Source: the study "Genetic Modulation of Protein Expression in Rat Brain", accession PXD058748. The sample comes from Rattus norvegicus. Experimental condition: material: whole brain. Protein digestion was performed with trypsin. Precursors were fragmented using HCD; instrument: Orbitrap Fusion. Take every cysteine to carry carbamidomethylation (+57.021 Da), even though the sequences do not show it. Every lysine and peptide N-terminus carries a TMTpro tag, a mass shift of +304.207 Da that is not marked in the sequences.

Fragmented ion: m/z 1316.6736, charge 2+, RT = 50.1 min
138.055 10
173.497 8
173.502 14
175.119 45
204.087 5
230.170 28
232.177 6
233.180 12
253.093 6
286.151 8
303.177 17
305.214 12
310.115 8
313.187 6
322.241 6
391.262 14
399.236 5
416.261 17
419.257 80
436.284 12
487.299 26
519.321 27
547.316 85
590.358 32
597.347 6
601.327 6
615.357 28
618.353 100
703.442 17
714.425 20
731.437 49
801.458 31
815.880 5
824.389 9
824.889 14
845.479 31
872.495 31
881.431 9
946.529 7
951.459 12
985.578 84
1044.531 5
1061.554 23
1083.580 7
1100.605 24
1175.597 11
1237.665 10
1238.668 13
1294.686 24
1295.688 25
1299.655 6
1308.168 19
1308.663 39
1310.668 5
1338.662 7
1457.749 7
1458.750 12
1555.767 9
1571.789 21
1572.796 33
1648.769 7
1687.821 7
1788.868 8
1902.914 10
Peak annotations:
175.12  y1 +R
303.18  y2 +Q
416.26  y3 +L
487.30  y4 +A
615.36  y5 +Q
714.43  y6 +V
801.46  y7 +S
872.50  y8 +A
985.58  y9 +L
1100.61  y10 +D
1237.67  y11 +H
1294.69  y12 +G
1457.75  y13 +Y
1571.79  y14 +N
951.46  y17++ +NTD
419.26  b1 +N
547.32  b2 +Q
618.35  b3 +A
731.44  b4 +L
845.48  b5 +N
946.53  b6 +T
1061.55  b7 +D
1175.60  b8 +N
1338.66  b9 +Y
824.39  b12++ +GHD
286.15  y2-NH3
399.24  y3-NH3
1083.58  y10-NH3
601.33  b3-NH3
1044.53  b7-NH3
815.88  b12-NH3++
391.26  a1
519.32  a2
590.36  a3
703.44  a4
1310.67  a9
1308.17  precursor-NH3++
253.09  int(HD)
310.12  int(GHD)
313.19  int(QAL)
305.21  intact tag
824.89  b12++ M+1
1238.67  y11 M+1
1295.69  y12 M+1
1308.66  precursor-NH3++ M+1
1458.75  y13 M+1
1572.80  y14 M+1
Suggested sequence: NQALNTDNYGHDLASVQALQR 99%
Molecular formula: C105[13C]7H179N33[15N]2O38; Monoisotopic mass: 2631.3326 Da; Mass error: +0.0 ppm; Share of listed intensity explained: 87%; Backbone bonds with an ion: 20 of 20; Neutral mass: 2631.333 Da; Order not fixed by the main ion series: none